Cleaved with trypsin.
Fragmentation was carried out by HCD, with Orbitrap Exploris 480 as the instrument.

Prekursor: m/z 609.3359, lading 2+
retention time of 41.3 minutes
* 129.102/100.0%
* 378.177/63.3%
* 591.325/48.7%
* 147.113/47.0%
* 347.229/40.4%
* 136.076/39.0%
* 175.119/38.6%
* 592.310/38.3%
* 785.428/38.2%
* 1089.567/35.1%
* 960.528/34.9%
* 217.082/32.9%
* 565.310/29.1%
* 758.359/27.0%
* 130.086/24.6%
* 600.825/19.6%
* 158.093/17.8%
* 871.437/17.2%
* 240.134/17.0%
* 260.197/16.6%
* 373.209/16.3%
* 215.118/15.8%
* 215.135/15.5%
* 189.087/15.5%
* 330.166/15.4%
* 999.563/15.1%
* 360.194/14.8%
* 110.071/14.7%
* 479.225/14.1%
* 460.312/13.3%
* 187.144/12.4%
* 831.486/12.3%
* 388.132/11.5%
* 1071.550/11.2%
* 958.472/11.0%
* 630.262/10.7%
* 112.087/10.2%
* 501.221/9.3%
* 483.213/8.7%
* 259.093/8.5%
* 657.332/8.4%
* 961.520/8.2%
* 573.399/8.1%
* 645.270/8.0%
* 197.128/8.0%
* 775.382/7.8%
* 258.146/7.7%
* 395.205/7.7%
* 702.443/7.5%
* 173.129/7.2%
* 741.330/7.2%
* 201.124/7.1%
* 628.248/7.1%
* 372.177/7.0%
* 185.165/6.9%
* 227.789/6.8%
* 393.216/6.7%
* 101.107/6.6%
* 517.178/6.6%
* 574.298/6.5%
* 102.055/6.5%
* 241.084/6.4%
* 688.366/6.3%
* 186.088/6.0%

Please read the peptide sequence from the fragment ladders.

The precursor at m/z 609.3359 with charge 2+ has a neutral mass of 1216.657 Da.

In the y series, reading runs from the C-terminus and begins at water plus a proton (19.018):
y1 147.113: +128.095 = K
y2 260.197: +113.084 = L/I
y3 347.229: +87.032 = S
y4 460.312: +113.083 = L/I
y5 573.399: +113.087 = L/I
y6 702.443: +129.044 = E
y7 831.486: +129.043 = E
y8 960.528: +129.042 = E
y9 1089.567: +129.039 = E
The gap from the last y ion to the whole peptide (MH+) is 128.10, which corresponds to K

b ladder, starting at 1.007 for a proton, read from the N-terminus:
b2 258.146: +257.139 = perhaps E + K, or R + T (order unknown)
b(n) 645.270: +387.124 = an open gap
b(n) 758.359: +113.089 = L/I
b(n) 871.437: +113.078 = L/I
b(n) 958.472: +87.035 = S
b(n) 1071.550: +113.078 = L/I
From the final b ion to the full peptide (MH+, water subtracted): 128.10 = K

The matched sequence, KEEEELISLK, has a theoretical mass of 1216.655 Da. The steps do not tell L from I, so the letters chosen there are not shown by the ladders.

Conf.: almost certain, 99%
Fragment assignments:
- a1, 101.107
- immonium E, 102.055
- y1-18, 129.102
- y1-17, 130.086
- y1, 147.113
- b2-18, 240.134
- b2, 258.146
- y2, 260.197
- y3, 347.229
- int EEL, 372.177
- int EEE, 388.132
- y4, 460.312
- int EEEL, 501.221
- int EEEE, 517.178
- y5, 573.399
- precursor-17^2, 600.825
- b5-17, 628.248
- b5, 645.270
- y6, 702.443
- b6-17, 741.330
- b6, 758.359
- y7, 831.486
- b7, 871.437
- b8, 958.472
- y8, 960.528
- b9, 1071.550
- y9, 1089.567